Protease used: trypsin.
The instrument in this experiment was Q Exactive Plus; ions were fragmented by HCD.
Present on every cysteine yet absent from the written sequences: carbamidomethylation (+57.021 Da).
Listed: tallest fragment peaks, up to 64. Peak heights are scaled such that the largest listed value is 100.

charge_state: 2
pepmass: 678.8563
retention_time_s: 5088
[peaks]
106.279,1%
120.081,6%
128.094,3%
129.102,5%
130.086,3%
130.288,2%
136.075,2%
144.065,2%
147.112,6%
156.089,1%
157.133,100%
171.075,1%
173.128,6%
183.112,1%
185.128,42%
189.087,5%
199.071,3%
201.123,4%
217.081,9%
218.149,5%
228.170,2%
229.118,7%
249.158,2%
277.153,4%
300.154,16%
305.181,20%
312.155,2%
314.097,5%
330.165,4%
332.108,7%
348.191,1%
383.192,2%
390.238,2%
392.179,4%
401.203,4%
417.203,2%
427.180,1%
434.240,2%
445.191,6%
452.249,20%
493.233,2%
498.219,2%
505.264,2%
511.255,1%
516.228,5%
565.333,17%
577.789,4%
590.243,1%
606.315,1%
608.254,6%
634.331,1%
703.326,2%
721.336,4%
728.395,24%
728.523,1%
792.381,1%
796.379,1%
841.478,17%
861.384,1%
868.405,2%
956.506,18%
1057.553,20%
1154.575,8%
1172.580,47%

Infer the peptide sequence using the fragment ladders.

Converting the precursor at m/z 678.8563 (2+) to neutral mass gives 1355.698 Da.

Take water plus a proton (19.018) as the start and read the y series from the C-terminus:
y1 147.112: +128.094 = K
y2 218.149: +71.037 = A
y3 305.181: +87.032 = S
y4 452.249: +147.068 = F
y5 565.333: +113.084 = L/I
y6 728.395: +163.062 = Y
y7 841.478: +113.083 = L/I
y8 956.506: +115.028 = D
y9 1057.553: +101.047 = T
y10 1172.580: +115.027 = D
What remains between the final y ion and the whole peptide (MH+)? 184.13 = perhaps A + L/I (order unknown)

b ions, from the N-terminus, starting at a proton (1.007):
b2 185.128: +184.121 = perhaps A + L/I (order unknown)
b3 300.154: +115.026 = D
b4 401.203: +101.049 = T
b5 516.228: +115.025 = D
b7 792.381: +276.153 = perhaps L/I + Y (order unknown)

Result: <gap 184.121>DTDLYLFSAK, incomplete where a mass is shown. I and L are not distinguished.

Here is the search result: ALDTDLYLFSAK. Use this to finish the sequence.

Gap 184.121 -> AL (184.121)
The peptide's calculated mass is 1355.697 Da.

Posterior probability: 0.99
Peaks accounted for:
  157.13 a2
  1172.58 y10
  185.13 b2
  728.40 y6
  452.25 y4
  1057.55 y9
  305.18 y3
  956.51 y8
  841.48 y7
  565.33 y5
  300.15 b3
  217.08 internal DT
  1154.58 y10-H2O
  229.12 internal LD
  332.11 internal DTD
  147.11 y1
  445.19 internal LDTD
  120.08 immonium F
  218.15 y2
  314.10 internal DTD-H2O
  129.10 y1-H2O
  516.23 b5
  189.09 internal DT-CO
  401.20 b4
  392.18 internal DLY
  577.79 y10-H2O²⁺
  201.12 y2-NH3
  330.17 internal LDT
  277.15 internal LY
  130.09 y1-NH3
  199.07 internal DT-H2O
  505.26 internal DLYL
  498.22 b5-H2O
  136.08 immonium Y
  434.24 y4-H2O
  390.24 internal LYL
  383.19 b4-H2O
  312.16 internal LDT-H2O
  249.16 internal LY-CO
  634.33 y11-H2O²⁺
  792.38 b7
  348.19 internal LFS
  511.26 internal YLFS